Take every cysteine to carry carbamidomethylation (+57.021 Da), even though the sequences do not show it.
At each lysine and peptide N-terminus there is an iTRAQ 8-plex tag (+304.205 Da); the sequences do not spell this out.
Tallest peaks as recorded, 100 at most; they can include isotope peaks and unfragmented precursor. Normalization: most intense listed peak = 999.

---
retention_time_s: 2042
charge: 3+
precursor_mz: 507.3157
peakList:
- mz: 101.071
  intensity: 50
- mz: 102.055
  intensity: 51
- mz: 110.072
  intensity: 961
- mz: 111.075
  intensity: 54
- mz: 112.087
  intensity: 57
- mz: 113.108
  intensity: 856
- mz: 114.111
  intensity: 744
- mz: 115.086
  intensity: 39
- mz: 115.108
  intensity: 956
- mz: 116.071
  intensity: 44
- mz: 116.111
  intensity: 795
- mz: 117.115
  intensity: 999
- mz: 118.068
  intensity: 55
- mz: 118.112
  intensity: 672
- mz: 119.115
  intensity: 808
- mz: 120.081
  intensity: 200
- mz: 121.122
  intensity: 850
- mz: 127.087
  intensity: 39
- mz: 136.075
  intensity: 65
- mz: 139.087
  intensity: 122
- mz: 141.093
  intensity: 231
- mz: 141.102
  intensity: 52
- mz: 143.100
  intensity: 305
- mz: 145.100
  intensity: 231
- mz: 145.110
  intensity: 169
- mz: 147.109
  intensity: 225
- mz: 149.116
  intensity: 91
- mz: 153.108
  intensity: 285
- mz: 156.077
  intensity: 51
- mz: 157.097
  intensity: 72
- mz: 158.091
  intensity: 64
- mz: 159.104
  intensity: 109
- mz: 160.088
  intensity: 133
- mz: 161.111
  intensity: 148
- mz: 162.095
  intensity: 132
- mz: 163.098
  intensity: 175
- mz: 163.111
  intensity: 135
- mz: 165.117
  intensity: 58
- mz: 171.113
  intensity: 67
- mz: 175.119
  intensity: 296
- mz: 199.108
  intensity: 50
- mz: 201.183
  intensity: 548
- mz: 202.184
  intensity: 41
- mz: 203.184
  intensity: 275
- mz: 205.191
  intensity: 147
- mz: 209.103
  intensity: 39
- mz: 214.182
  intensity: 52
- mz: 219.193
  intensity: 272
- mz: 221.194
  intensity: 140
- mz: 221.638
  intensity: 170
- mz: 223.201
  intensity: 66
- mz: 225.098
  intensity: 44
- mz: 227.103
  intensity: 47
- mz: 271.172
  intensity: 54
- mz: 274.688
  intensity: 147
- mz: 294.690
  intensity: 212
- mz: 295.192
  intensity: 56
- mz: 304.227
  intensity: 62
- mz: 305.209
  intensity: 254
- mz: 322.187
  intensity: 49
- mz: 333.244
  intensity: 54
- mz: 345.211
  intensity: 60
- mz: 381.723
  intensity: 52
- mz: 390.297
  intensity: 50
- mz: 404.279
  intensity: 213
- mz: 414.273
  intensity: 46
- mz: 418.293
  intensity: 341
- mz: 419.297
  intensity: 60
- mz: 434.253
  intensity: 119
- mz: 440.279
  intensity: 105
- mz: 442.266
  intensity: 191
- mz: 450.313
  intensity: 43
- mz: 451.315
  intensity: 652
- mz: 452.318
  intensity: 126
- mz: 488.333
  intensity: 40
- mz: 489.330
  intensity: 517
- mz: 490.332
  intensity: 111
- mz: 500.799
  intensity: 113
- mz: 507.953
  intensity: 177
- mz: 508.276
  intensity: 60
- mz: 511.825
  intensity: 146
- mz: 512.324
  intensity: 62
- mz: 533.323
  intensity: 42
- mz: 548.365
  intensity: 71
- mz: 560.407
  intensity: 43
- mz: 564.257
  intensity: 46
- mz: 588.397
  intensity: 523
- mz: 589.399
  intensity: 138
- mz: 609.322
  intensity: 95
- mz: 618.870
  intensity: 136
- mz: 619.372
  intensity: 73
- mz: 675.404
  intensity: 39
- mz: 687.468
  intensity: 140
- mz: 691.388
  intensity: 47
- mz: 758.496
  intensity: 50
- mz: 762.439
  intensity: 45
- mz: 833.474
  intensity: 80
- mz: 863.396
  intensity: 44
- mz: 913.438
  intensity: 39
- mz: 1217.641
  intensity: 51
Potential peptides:
- LAVVASSHK | 99%
Calculated mass: 1518.9343 Da | Precursor error: -6.0 ppm | Bonds covered: 8 of 8 | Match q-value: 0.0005 | Source protein: Myosin-11 (MYH11, P35749) | Position in protein: 195-203 | Protein's organism: Homo sapiens | Observed mass: 1518.925 Da | Cleavage: one end was not made by the enzyme
Marked peaks:
* 117.115 = tag reporter
* 110.072 = H immonium
* 115.108 = tag reporter
* 113.108 = tag reporter
* 121.122 = tag reporter
* 119.115 = tag reporter
* 116.111 = tag reporter
* 114.111 = tag reporter
* 118.112 = tag reporter
* 451.315 = y1
* 588.397 = b3
* 489.330 = b2
* 418.293 = b1
* 305.209 = tag ion
* 294.690 = y2 2+
* 687.468 = b4
* 589.399 = b3 13C
* 452.318 = y1 13C
* 490.332 = b2 13C
* 833.474 = y5
* 419.297 = b1 13C
* 295.192 = y2 2+ 13C
* 111.075 = H immonium 13C
* 381.723 = y4 2+
* 758.496 = b5
* 390.297 = a1
* 762.439 = y4
* 560.407 = a3
* 675.404 = y3

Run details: Organism: Homo sapiens. The sample: material: uterosacral ligament connective tissue. The peptides come from proteins digested with trypsin. Run on Q Exactive.